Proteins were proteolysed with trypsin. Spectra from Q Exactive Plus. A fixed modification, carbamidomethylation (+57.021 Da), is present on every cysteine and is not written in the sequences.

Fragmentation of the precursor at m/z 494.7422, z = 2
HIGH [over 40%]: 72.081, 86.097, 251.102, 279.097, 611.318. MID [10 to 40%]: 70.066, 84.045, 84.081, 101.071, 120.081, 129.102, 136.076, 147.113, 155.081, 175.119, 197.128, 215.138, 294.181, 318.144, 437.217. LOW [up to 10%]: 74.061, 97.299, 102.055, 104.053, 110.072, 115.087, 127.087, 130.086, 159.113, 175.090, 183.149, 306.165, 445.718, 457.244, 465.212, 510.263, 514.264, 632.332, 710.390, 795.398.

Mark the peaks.
m/z 147.113: y1
m/z 294.181: y2
m/z 457.244: y3
m/z 514.264: y4
m/z 611.318: y5
m/z 306.165: y5++
m/z 710.390: y6
m/z 279.097: b2
m/z 129.102: y1-H2O
m/z 130.086: y1-NH3
m/z 251.102: a2
m/z 127.087: int(PG-CO)
m/z 155.081: int(PG)
m/z 197.128: int(VP)
m/z 318.144: int(PGY)
m/z 465.212: int(PGYF)
m/z 70.066: P immonium
m/z 72.081: V immonium
m/z 84.081: K-NH3 immonium
m/z 120.081: F immonium
m/z 136.076: Y immonium

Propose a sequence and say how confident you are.
1. DYVPGYFK, 0.99